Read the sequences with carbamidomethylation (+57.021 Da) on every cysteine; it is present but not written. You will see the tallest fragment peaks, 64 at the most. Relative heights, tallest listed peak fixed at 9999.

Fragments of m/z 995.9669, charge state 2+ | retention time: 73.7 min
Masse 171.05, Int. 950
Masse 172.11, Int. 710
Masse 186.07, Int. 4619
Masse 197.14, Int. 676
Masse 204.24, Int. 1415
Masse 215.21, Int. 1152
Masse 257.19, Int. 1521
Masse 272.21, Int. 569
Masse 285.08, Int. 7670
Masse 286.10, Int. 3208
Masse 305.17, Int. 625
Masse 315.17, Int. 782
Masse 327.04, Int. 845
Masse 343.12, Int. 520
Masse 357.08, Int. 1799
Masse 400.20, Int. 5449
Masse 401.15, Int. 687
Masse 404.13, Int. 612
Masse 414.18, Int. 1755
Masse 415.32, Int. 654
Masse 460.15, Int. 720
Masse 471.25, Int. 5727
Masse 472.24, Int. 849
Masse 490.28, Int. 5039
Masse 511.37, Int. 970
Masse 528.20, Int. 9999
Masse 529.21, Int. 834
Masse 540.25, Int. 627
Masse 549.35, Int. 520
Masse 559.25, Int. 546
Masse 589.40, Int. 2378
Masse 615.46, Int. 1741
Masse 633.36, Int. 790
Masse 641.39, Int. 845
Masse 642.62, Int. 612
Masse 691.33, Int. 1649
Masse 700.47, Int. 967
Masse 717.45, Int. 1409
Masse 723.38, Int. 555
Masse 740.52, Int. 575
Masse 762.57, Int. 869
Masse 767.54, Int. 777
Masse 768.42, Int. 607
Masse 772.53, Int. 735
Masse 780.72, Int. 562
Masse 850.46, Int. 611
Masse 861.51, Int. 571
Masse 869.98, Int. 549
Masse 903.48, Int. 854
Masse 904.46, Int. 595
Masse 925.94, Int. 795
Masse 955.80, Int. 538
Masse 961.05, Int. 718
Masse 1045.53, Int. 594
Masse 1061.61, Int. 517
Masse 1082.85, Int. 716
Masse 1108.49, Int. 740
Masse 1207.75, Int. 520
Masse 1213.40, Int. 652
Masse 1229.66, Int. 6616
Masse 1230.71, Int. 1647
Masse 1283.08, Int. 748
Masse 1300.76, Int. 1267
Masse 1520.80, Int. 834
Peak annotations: 204.24 y2 +GK; 305.17 y3 +T; 490.28 y5 +GQ; 589.40 y6 +V; 717.45 y7 +Q; 903.48 y8 +W; 1229.66 y11 +PND; 615.46 y11++; 1300.76 y12 +A; 1520.80 y14 +GY; 186.07 b2 +(carb)-AA; 285.08 b3 +V; 400.20 b4 +D; 471.25 b5 +A; 528.20 b6 +G; 691.33 b7 +Y; 700.47 y7-NH3; 723.38 y13-H2O++; 257.19 a3; 401.15 b4 13C; 529.21 b6 13C; 904.46 y8 13C; 1230.71 y11 13C
Matches:
1) (carb)-AAVDAGYAPNDWQVGQTGK (confidence 0.90)
PTMs: carbamylation on the N-terminus
Formula: C86H127N25O30
Precursor mass error: +0.6 ppm
Share of listed intensity explained: 66%
Bonds covered: 13 of 18
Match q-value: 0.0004
Measured neutral mass: 1989.919 Da

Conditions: The sample is from Methylorubrum extorquens PA1. Sample conditions: strain: PA1; material: bacterial cells. Digest: trypsin. MS/MS on Orbitrap Fusion, fragmentation by HCD. Expect fragment mass errors of up to 0.5 m/z.